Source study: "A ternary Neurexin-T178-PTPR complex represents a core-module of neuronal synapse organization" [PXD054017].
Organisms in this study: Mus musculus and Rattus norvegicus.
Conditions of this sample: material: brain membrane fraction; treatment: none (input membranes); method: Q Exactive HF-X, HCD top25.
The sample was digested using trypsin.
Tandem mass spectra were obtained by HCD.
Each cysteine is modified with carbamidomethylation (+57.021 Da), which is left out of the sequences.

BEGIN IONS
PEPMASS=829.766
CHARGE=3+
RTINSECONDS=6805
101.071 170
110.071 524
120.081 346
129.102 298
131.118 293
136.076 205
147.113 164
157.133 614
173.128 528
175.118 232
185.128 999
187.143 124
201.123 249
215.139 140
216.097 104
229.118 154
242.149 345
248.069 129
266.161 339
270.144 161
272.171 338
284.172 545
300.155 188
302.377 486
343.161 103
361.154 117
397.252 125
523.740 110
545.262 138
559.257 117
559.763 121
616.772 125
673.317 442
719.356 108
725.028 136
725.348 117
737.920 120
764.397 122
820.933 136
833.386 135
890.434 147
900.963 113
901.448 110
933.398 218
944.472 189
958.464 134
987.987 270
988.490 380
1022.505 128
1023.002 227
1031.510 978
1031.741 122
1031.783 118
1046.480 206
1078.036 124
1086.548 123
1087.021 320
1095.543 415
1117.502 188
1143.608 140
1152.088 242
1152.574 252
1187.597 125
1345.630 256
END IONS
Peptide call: LALQSSSCLSLFRDEVFHIHK
Confidence: confident
Modified residues: only the fixed ones | Molecular formula: C111H175N31O32S | Share of listed intensity explained: 63% | Precursor neutral mass: 2486.276 Da
Interpreted peaks: 147.113 y(1); 284.172 y(2); 397.252 y(3); 764.397 y(12)^2+; 820.933 y(13)^2+; 900.963 y(14)^2+; 944.472 y(15)^2+; 987.987 y(16)^2+; 1031.510 y(17)^2+; 1095.543 y(18)^2+; 1152.088 y(19)^2+; 1187.597 y(20)^2+; 185.128 b(2); 129.102 y(1)-18; 266.161 y(2)-18; 1022.505 y(17)-18^2+; 1023.002 y(17)-17^2+; 1086.548 y(18)-18^2+; 1087.021 y(18)-17^2+; 157.133 a(2); 173.128 internal LS-28; 201.123 internal LS; 216.097 internal QS; 229.118 internal EV; 242.149 internal LQ; 248.069 internal SC; 361.154 internal SCL; 101.071 imm Q; 110.071 imm H; 120.081 imm F; 988.490 y(16)^2+ M+1; 1152.574 y(19)^2+ M+1